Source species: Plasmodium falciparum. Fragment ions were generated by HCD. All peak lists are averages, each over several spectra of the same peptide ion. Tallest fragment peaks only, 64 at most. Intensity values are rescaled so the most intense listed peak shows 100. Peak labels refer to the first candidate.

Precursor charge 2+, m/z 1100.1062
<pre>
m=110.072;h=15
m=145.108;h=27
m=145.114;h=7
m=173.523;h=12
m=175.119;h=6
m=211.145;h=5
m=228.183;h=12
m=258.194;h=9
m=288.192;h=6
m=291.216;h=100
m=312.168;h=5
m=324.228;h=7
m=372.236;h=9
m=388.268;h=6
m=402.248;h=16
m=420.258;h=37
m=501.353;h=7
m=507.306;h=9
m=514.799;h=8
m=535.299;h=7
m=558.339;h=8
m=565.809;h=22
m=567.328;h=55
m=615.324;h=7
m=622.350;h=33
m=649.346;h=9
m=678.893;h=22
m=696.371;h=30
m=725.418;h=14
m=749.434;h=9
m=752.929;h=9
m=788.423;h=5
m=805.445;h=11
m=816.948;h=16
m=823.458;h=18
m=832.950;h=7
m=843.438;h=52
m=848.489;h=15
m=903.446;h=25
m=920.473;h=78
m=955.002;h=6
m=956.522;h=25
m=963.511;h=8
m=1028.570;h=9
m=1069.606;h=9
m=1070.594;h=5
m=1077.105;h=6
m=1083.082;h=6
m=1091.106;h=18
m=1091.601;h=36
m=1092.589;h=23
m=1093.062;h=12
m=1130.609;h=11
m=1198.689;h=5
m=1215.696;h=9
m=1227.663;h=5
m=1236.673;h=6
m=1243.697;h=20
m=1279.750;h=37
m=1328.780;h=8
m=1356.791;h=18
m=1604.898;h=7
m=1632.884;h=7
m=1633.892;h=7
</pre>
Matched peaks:
145.11: tag ion
211.15: internal-PL
258.19: b1
291.22: y1
324.23: internal-PLL
372.24: b2
402.25: y2-H2O
420.26: y2
507.31: a3
535.30: b3
565.81: b8²⁺
567.33: y3
622.35: b9²⁺
649.35: b4
678.89: b10²⁺
696.37: y4
788.42: b5-NH3
805.45: b5
816.95: b12²⁺
843.44: y5
903.45: b6-NH3
920.47: b6
955.00: b14²⁺
956.52: y6
1069.61: y7
1070.59: y7+i
1091.11: precursor-H2O²⁺
1091.60: precursor-NH3²⁺
1130.61: b8
1215.70: a9
1243.70: b9
1279.75: y9
1328.78: a10
1356.79: b10
1604.90: a12
1632.88: b12
1633.89: b12+i
Proposed peptide: [+144.1021]-LNYNRDPLLIFEFEK[+144.1021] 0.99
Modified residues: an iTRAQ 4-plex tag on the N-terminus and an iTRAQ 4-plex tag on K15
Formula: C98[13C]6H159N23[15N]2O27
Intensity explained: 76%
Species: Plasmodium falciparum
Residues the ladder does not order: P7-L8